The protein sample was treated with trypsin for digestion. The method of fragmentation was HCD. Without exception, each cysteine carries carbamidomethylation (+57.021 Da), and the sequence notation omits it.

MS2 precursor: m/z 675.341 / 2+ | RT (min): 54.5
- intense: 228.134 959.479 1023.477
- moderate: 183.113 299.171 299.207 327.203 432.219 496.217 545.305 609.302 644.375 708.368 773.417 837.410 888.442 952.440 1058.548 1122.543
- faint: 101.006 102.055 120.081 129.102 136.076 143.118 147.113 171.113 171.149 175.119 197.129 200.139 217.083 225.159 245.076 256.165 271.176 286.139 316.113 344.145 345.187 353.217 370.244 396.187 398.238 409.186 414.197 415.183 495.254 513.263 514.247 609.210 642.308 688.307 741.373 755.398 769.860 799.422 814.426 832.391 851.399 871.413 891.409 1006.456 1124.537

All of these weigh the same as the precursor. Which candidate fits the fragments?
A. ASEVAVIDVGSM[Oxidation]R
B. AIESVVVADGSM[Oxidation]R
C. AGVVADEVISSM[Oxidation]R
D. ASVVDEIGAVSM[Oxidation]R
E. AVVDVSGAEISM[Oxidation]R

C, namely AGVVADEVISSM[Oxidation]R.

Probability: 99%
Ion assignments: {"175.119": "y1 +R", "409.186": "y3 +SM[Oxidation]", "496.217": "y4 +S", "609.302": "y5 +I", "708.368": "y6 +V", "837.410": "y7 +E", "952.440": "y8 +D", "1023.477": "y9 +A", "1122.543": "y10 +V", "228.134": "b3 +AGV", "327.203": "b4 +V", "398.238": "b5 +A", "513.263": "b6 +D", "642.308": "b7 +E", "741.373": "b8 +V", "345.187": "y3-64", "432.219": "y4-64", "545.305": "y5-64", "644.375": "y6-64", "773.417": "y7-64", "888.442": "y8-64", "959.479": "y9-64", "1006.456": "y9-17", "1058.548": "y10-64", "495.254": "b6-18", "200.139": "a3", "299.207": "a4", "370.244": "a5", "143.118": "VA-28 internal", "171.113": "VA internal", "217.083": "DE-28 internal", "245.076": "DE internal", "256.165": "GVV internal", "286.139": "VAD internal", "316.113": "ADE internal", "344.145": "DEV internal", "415.183": "VADE internal", "102.055": "imm E"}